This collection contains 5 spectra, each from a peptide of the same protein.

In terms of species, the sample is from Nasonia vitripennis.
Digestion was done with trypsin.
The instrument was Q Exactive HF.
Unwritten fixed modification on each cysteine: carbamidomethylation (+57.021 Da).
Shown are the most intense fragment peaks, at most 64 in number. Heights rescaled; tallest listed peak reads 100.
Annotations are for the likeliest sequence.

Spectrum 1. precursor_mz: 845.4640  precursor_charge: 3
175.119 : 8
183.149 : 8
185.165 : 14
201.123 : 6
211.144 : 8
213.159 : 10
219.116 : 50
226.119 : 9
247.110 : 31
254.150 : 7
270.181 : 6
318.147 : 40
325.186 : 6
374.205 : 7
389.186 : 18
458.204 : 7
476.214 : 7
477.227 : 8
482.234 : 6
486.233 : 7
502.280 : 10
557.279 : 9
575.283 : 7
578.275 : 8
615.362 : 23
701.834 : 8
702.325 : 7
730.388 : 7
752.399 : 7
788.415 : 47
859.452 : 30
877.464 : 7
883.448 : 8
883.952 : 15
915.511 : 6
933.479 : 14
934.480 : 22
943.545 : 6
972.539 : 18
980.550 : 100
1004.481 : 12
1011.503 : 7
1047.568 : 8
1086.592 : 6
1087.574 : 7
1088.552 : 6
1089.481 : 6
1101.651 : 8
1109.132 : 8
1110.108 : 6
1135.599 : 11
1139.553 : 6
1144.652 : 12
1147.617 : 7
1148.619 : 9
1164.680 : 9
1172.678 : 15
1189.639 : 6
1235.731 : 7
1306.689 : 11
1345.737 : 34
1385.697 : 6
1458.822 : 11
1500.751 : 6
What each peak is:
477.227 y4+
578.275 y5+ +T
788.415 y7+ +PL
859.452 y8+ +A
972.539 y9+ +I
1135.599 y10+ +Y
1345.737 y12+ +PL
1458.822 y13+ +L
980.550 y18++
1109.132 y21++ +ASV
1144.652 y22++ +A
247.110 b2+ +M[Oxidation]V
318.147 b3+ +A
389.186 b4+ +A
476.214 b5+ +S
575.283 b6+ +V
482.234 b10++
1189.639 b12+ +IL
1086.592 b21++
254.150 b3-CH4SO+
325.186 b4-CH4SO+
458.204 b5-H2O+
557.279 b6-H2O+
219.116 a2+
183.149 LP-CO internal
211.144 LP internal
374.205 PLY internal
502.280 PPGHI internal
615.362 PPGHIL internal
Candidates:
1. M[Oxidation]VAASVPPGHILPLYIAPLTNESK (confidence 99%)

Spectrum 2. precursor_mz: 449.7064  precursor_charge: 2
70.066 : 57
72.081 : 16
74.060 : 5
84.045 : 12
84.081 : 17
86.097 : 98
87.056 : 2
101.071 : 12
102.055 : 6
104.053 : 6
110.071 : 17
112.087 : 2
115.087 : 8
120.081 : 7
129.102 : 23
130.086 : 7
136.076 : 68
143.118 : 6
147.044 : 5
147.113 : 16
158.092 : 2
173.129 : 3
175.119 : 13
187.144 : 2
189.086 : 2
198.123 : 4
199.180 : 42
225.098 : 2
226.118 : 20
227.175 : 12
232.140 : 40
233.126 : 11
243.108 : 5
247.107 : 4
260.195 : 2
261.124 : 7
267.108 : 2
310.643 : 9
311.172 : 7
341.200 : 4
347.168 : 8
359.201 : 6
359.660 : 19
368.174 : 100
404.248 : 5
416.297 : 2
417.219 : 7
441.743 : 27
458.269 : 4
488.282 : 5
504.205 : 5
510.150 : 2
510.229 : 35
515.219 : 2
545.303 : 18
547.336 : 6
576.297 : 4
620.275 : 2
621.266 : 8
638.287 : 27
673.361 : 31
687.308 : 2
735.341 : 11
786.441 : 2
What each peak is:
175.119 y1+ +R
232.140 y2+ +G
347.168 y3+ +D
510.229 y4+ +Y
638.287 y5+ +Q
735.341 y6+ +P
368.174 y6++
261.124 b2+ +YP
158.092 y1-NH3+
247.107 y4-NH3++
620.275 y5-H2O+
621.266 y5-NH3+
310.643 y5-H2O++
359.660 y6-NH3++
233.126 a2+
198.123 PQ-CO internal
226.118 PQ internal
504.205 PQYD internal
70.066 imm. P
84.045 imm. Q-NH3
101.071 imm. Q
112.087 imm. R-NH3
136.076 imm. Y
Candidates:
1. YPQYDGR (confidence 99%)

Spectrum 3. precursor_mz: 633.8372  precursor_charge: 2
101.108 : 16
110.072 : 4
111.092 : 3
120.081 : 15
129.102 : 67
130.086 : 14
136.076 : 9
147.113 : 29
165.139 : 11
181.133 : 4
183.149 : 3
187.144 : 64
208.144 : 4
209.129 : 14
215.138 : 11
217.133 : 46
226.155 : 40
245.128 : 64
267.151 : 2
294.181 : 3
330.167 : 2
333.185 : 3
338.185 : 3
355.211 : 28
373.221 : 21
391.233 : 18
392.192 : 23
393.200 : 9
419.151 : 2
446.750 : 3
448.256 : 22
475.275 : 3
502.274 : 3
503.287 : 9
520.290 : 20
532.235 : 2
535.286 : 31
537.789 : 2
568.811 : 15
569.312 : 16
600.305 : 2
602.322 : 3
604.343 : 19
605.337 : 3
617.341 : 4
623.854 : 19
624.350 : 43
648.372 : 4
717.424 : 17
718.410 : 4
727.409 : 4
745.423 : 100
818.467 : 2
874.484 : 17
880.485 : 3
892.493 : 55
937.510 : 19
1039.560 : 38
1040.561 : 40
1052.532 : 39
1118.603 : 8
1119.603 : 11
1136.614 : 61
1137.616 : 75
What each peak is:
333.185 y3+ +TGR
503.287 y5+ +GI
604.343 y6+ +T
717.424 y7+ +L
880.485 y8+ +Y
937.510 y9+ +G
1052.532 y10+ +D
215.138 b2+ +TI
330.167 b3+ +D
532.235 b5-H2O+
187.144 a2+
136.076 imm. Y
Candidates:
1. TIDGYLTGITGR (confidence 99%)
Likely also present: KPFFPLSGPFK [z=2] - y1+ 147.113, b2+ 226.155, y2+ 294.181, b3+ 373.221, y3+ 391.233, y4+ 448.256, b4+ 520.290, y5+ 535.286, b5+ 617.341, y6+ 648.372, y7+ 745.423, b8+ 874.484, y8+ 892.493, y9+ 1039.560, b10+ 1118.603, y10+ 1136.614

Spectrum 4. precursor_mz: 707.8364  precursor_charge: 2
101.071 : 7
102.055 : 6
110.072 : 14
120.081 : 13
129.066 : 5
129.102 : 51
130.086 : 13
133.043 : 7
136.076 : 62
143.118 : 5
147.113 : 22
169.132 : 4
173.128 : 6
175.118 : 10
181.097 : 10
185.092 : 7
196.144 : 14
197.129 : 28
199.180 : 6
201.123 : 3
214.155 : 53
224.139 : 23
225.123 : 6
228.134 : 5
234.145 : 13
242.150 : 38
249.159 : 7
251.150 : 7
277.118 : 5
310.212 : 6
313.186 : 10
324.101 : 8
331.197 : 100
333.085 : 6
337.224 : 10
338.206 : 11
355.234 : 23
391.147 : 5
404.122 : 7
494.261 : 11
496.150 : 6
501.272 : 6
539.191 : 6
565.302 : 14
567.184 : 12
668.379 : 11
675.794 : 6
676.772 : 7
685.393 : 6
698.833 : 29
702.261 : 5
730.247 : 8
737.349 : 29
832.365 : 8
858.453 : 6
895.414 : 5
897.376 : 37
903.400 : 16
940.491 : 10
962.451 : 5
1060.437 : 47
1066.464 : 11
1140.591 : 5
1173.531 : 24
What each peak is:
147.113 y1+ +K
234.145 y2+ +S
331.197 y3+ +P
494.261 y4+ +Y
565.302 y5+ +A
737.349 y7+ +GD
897.376 y8+ +C
1060.437 y9+ +Y
1173.531 y10+ +I
242.150 b2+ +QL
355.234 b3+ +I
129.102 y1-H2O+
130.086 y1-NH3+
313.186 y3-H2O+
224.139 b2-H2O+
225.123 b2-NH3+
337.224 b3-H2O+
338.206 b3-NH3+
501.272 b4-NH3+
832.365 b7-H2O+
903.400 b8-H2O+
1066.464 b9-H2O+
101.071 a1+
214.155 a2+
698.833 prec-H2O++
185.092 PS internal
324.101 YC internal
333.085 CGD internal
404.122 CGDA internal
496.150 YCGD internal
133.043 imm. C(cam)
136.076 imm. Y
Candidates:
1. QLIYCGDAYPSK (confidence 99%)

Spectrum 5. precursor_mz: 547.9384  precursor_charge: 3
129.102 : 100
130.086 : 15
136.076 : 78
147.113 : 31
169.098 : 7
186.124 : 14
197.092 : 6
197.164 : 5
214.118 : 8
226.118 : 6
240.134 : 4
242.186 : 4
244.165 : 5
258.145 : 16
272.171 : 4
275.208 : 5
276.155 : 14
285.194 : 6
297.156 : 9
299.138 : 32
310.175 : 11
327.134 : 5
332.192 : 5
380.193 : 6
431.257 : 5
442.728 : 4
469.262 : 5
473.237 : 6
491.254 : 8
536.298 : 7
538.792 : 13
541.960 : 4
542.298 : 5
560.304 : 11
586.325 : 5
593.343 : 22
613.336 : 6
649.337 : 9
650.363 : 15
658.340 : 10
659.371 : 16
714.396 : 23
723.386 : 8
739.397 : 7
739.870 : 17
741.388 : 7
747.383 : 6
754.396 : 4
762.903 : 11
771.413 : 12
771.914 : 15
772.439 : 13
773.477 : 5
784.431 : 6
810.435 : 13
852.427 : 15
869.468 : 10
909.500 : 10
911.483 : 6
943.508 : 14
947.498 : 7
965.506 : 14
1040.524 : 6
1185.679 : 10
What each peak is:
147.113 y1+ +K
276.155 y2+ +E
747.383 y6+
943.508 y8+ +PV
658.340 y11++ +EDK
739.870 y12++ +Y
327.134 b2+ +YY
129.102 y1-H2O+
130.086 y1-NH3+
258.145 y2-H2O+
649.337 y11-H2O++
299.138 a2+
136.076 imm. Y
Candidates:
1. YYEDKPVKEVDEK (confidence 99%)

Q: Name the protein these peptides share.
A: Tripeptidyl-peptidase 2 (100122357, A0A7M7IQV3).

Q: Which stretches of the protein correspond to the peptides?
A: YPQYDGR (30-36), TIDGYLTGITGR (84-95), QLIYCGDAYPSK (874-885), MVAASVPPGHILPLYIAPLTNESK (946-969), YYEDKPVKEVDEK (1228-1240).

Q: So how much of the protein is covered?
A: They cover 5% of the protein, 68 of its 1272 residues.